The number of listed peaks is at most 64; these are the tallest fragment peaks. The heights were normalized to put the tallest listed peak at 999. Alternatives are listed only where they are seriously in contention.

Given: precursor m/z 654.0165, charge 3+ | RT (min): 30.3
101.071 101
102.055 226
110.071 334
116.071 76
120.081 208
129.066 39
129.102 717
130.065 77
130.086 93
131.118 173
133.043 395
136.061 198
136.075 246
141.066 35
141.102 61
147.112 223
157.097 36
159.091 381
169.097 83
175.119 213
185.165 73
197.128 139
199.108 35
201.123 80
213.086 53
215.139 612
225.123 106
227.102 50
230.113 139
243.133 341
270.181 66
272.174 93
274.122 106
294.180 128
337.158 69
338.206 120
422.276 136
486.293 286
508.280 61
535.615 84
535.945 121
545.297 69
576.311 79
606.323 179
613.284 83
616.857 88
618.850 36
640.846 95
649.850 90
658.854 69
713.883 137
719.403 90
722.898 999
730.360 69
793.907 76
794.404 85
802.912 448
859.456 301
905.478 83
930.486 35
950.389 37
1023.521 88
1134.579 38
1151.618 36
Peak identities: a1 (102.055), F immonium (120.081), y1-18 (129.102), y1-17 (130.086), C(cam) immonium (133.043), y1 (147.112), internal-PV (197.128), internal-PD (213.086), a2 (215.139), b2-18 (225.123), b2 (243.133), internal-LC[+57.0215] (274.122), y2 (294.180), b3-18 (338.206), y3 (422.276), y10^2+ (616.857), y12^2+ (722.898), y13-18^2+ (793.907), y13-17^2+ (794.404), y13^2+ (802.912), y14^2+ (859.456)
Peptide: ELLC[+57.0215]PDNTRKPVDKFK
Reliability: 90%
Also possible: none
Formula: C86H142N24O26S; Backbone bonds with an ion: 7 of 15; Taxon: Homo sapiens

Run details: This sample is of Homo sapiens origin. Sample details: material: ejaculated spermatozoa. The spectra were recorded with HCD fragmentation.